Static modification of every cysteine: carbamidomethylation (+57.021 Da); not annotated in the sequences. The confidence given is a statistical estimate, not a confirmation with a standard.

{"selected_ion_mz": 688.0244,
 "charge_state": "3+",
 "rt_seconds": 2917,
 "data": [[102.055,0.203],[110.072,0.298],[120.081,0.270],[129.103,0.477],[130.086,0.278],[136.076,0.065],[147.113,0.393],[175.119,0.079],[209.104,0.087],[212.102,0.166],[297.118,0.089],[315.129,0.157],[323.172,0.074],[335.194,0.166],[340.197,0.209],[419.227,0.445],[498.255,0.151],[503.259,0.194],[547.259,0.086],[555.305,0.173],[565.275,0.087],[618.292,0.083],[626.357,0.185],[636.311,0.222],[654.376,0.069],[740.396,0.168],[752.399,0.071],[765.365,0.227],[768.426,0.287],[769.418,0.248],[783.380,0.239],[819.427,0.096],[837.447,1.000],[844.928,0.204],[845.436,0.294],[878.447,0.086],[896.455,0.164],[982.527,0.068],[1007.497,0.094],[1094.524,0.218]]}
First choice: EANIHAFIESLPNKYSTK
Probability correct: 99%
Lower-ranked matches: none close
Theoretical neutral mass: 2061.0531 Da
Error: -0.8 ppm
Backbone bonds with an ion: 11 of 17
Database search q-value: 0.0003
Residues whose order the peaks leave open: E1-N3, I4-H5, E9-L11, S16-T17
Fragment ions: {"a1": 102.055, "imm(H)": 110.072, "imm(F)": 120.081, "y1-H2O": 129.103, "y1-NH3": 130.086, "imm(Y)": 136.076, "y1": 147.113, "internal-HA": 209.104, "internal-PN": 212.102, "b3-H2O": 297.118, "b3": 315.129, "y3": 335.194, "internal-PNK": 340.197, "y7²⁺": 419.227, "y4": 498.255, "internal-PNKY": 503.259, "b5-H2O": 547.259, "b5": 565.275, "b6-H2O": 618.292, "y5": 626.357, "b6": 636.311, "y6": 740.396, "b7-H2O": 765.365, "b7": 783.380, "y7-H2O": 819.427, "y7": 837.447, "b8-H2O": 878.447, "b8": 896.455, "b9-H2O": 1007.497, "b10-H2O": 1094.524}

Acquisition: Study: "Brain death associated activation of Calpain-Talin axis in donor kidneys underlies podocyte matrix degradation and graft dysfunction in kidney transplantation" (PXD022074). Sample: Homo sapiens. Conditions of this sample: run type: fraction series; material: kidney cortex biopsy, pooled; fraction: gel slice 06. The proteins were cleaved with trypsin. Instrument for these spectra: Q Exactive HF.